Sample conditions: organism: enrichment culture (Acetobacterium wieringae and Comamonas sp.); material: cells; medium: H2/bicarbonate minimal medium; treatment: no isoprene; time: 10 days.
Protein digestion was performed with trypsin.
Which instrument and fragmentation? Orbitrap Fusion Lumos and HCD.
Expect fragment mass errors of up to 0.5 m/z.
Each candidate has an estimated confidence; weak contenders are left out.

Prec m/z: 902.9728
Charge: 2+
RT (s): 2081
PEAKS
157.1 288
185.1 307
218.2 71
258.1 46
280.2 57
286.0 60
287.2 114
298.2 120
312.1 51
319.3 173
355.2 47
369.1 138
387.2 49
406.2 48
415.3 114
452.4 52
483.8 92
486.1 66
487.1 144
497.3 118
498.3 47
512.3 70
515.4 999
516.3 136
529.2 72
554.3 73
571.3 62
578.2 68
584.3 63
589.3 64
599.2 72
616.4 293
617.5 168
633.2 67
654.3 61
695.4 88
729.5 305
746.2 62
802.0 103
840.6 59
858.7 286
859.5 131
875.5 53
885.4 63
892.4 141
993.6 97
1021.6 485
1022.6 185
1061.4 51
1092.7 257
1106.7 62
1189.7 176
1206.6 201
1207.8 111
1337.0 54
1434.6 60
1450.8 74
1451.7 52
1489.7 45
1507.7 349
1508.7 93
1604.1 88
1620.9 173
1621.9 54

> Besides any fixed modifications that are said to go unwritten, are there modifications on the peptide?
No, none.

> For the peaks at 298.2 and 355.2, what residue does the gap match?
The two peaks differ by 57.0; this matches glycine (G), residue mass 57.0.

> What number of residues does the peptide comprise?
The peptide is 17 residues long.

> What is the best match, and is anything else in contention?
AILGDENAYELTPVTAK (confidence 0.99)

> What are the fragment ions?
157.1 a2 | 185.1 b2 | 218.2 y2 | 280.2 b3-H2O | 298.2 b3 | 319.3 y3 | 355.2 b4 | 452.4 b5-H2O | 497.3 y5-H2O | 515.4 y5 | 516.3 y5 M+1 | 571.3 a6 | 616.4 y6 | 695.4 b7-H2O | 729.5 y7 | 802.0 y15-H2O^2 | 840.6 y8-H2O | 858.7 y8 or y16-H2O^2 | 1021.6 y9 | 1022.6 y9 M+1 | 1092.7 y10 | 1189.7 b11 | 1206.6 y11 | 1207.8 y11 M+1 | 1450.8 y13 | 1451.7 y13 M+1 | 1489.7 y14-H2O | 1507.7 y14 | 1508.7 y14 M+1 | 1620.9 y15 | 1621.9 y15 M+1

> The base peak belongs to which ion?
Peak m/z 515.4 -> y5: the last 5 residues (PVTAK), charge 1+.

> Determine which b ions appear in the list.
b2, b3, b4 and b11.